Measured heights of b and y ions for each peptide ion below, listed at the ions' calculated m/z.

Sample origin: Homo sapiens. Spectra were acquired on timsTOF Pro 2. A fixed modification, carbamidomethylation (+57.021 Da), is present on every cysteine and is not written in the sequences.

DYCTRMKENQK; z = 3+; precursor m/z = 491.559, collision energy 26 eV
275.171=220 "y2"
279.098=216 "b2"
348.642=385 "b5++"
389.214=171 "y3"
439.128=191 "b3"
467.250=282 "y7++"
517.774=1000 "y8++"
518.257=175 "y4"
542.731=344 "b8++"
597.790=698 "y9++"
646.352=173 "y5"
663.782=249 "b10++"
679.321=290 "y10++"
696.277=191 "b5"
777.392=134 "y6"
827.317=173 "b6"

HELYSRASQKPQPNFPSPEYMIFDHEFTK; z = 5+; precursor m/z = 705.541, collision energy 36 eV
331.169=727 "y5++"
393.698=455 "b6++"
395.229=601 "y3"
462.217=565 "y7++"
518.759=672 "y8++"
524.271=182 "y4"
536.762=530 "b9++"
543.256=409 "b4"
584.279=475 "y9++"
661.330=424 "y5"
665.810=394 "y10++"
713.365=646 "b12++"
776.357=611 "y6"
778.858=571 "y12++"
786.389=465 "b6"
818.913=500 "b14++"
822.374=616 "y13++"
870.901=672 "y14++"
892.447=1000 "b15++"
923.426=576 "y7"
940.974=525 "b16++"
944.435=313 "y15++"
944.458=631 "b8"
984.490=636 "b17++"
1036.510=369 "y8"
1049.983=485 "y17++"
1097.537=136 "b19++"
1167.550=101 "y9"
1200.612=172 "b10"
1297.665=126 "b11"
1330.614=66 "y10"
1459.656=313 "y11"

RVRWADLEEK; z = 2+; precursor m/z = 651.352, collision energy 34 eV
276.155=878 "y2"
405.198=1000 "y3"
518.282=730 "y4"
598.357=78 "b4"
784.421=835 "b6"
890.425=400 "y7"
1026.548=330 "b8"
1145.595=669 "y9"

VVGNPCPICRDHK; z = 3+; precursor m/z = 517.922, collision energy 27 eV
256.166=311 "b3"
284.172=217 "y2"
370.208=311 "b4"
463.237=287 "y7++"
467.261=374 "b5"
543.253=455 "y8++"
555.300=329 "y4"
591.779=406 "y9++"
648.800=479 "y10++"
677.311=1000 "y11++"
715.330=203 "y5"
726.845=748 "y12++"
828.414=164 "y6"
925.467=832 "y7"
1085.498=315 "y8"
1182.551=192 "y9"

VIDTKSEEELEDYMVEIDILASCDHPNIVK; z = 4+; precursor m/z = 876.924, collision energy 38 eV
557.329=584 "b5"
570.361=508 "y5"
627.319=584 "y11++"
637.312=846 "b11++"
683.861=931 "y12++"
694.825=723 "b12++"
741.375=554 "y13++"
862.438=500 "y15++"
902.447=261 "b8"
911.972=669 "y16++"
977.492=1000 "y17++"
1031.489=531 "b9"
1059.024=785 "y18++"
1116.537=631 "y19++"
1140.547=346 "y10"
1144.573=346 "b10"
1181.059=708 "y20++"
1183.072=438 "b20++"
1273.616=823 "b11"
1594.826=469 "y14"

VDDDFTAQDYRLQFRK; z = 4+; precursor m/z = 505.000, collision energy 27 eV
445.157=618 "b4"
505.798=311 "y7++"
563.312=301 "y8++"
578.341=243 "y4"
592.225=372 "b5"
627.341=291 "y9++"
662.860=1000 "y10++"
693.273=210 "b6"
713.383=252 "y11++"
786.918=385 "y12++"
844.431=485 "y13++"

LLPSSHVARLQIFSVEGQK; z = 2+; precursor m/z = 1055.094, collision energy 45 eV
461.235=855 "y4"
560.304=1000 "y5"
635.351=542 "b6"
1035.547=518 "y9"
1315.784=723 "b12"
1375.769=217 "y12"
1462.853=723 "b13"

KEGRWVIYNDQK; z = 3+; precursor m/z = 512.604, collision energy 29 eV
258.145=848 "b2"
275.171=668 "y2"
390.198=511 "y3"
435.253=495 "b7++"
471.267=690 "b4"
504.241=609 "y4"
516.785=185 "b8++"
573.806=592 "b9++"
611.322=342 "y9++"
631.320=1000 "b10++"
639.833=701 "y10++"
657.347=630 "b5"
667.305=473 "y5"
704.354=272 "y11++"
756.415=690 "b6"
780.389=625 "y6"
869.499=451 "b7"
879.457=473 "y7"
1032.562=359 "b8"
1065.536=261 "y8"
1261.632=505 "b10"

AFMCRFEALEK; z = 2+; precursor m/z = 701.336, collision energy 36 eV
276.155=484 "y2"
350.153=1000 "b3"
389.239=665 "y3"
460.277=871 "y4"
736.388=587 "y6"
813.353=529 "b6"
892.489=877 "y7"
942.396=568 "b7"
1013.433=619 "b8"
1052.519=297 "y8"
1126.517=419 "b9"
1183.560=465 "y9"
1255.560=497 "b10"
1330.628=297 "y10"

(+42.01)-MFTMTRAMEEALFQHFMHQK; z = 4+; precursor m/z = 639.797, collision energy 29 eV
275.171=500 "y2"
412.230=875 "y3"
422.174=650 "b3"
478.232=1000 "y7++"
551.766=867 "y8++"
643.827=775 "y10++"
671.285=842 "b11++"
772.869=908 "y12++"
801.362=458 "b13++"
827.398=775 "y6"
881.401=533 "b7"
955.457=458 "y7"
1012.441=375 "b8"
1102.525=442 "y8"

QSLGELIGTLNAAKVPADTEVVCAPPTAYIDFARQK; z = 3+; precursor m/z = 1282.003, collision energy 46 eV
703.875=1000 "y12++"
764.405=460 "y6"
798.436=385 "b8"
1126.610=230 "b11"
1219.633=366 "b24++"
1309.690=199 "y11"

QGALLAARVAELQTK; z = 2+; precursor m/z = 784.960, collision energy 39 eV
257.124=1000 "b3"
376.219=449 "y3"
489.303=534 "y4"
625.367=458 "b7"
781.468=525 "b8"
1015.589=695 "y9"
1080.616=907 "b11"
1193.700=610 "b12"
1199.711=347 "y11"
1321.759=280 "b13"
1422.806=788 "b14"

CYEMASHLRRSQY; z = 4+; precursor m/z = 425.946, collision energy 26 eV
324.101=119 "b2"
397.172=124 "y3"
411.733=130 "y6++"
453.144=325 "b3"
480.262=238 "y7++"
523.778=693 "y8++"
553.273=104 "y4"
559.297=1000 "y9++"
584.184=58 "b4"
624.817=148 "y10++"
655.221=71 "b5"
689.338=214 "y11++"
709.374=67 "y5"
822.458=90 "y6"
959.517=54 "y7"
1046.549=81 "y8"